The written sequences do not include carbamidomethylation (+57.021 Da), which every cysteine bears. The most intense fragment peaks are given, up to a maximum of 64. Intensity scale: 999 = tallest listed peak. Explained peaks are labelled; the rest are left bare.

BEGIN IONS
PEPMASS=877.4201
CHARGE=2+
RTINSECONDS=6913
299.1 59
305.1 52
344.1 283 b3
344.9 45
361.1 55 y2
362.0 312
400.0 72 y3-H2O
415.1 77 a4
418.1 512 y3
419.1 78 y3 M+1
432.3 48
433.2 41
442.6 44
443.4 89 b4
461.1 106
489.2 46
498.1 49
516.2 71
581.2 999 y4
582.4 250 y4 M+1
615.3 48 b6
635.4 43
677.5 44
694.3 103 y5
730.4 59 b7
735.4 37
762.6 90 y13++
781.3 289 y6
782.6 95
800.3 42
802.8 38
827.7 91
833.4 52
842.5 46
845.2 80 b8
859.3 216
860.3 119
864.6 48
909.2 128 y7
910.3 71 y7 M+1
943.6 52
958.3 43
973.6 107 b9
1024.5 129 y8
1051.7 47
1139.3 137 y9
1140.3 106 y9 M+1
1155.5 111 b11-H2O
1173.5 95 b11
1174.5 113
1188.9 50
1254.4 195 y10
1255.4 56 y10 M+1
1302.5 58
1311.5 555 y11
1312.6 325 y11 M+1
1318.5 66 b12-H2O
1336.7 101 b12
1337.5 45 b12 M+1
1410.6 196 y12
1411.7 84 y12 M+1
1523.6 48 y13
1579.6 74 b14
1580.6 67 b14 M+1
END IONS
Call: VMIVGDDDQSIYGWR, secure, 99%
Modifications: none | Formula: C77H116N20O25S | Mass error: +6.6 ppm | Intensity explained: 73% | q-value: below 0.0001 | From protein: DNA helicase II (uvrD, P03018) | Protein's organism: Escherichia coli | Precursor neutral mass: 1752.826 Da

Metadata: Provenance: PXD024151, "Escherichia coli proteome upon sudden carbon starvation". The analysed material came from Escherichia coli. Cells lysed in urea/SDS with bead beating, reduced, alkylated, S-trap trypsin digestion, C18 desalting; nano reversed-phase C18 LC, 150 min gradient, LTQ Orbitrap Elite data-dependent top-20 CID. Experimental condition: material: cells. The enzyme used for digestion was trypsin. Fragment spectra were generated by CID and measured on LTQ Orbitrap Elite. Low-resolution MS/MS; allow 0.5 m/z on fragment masses.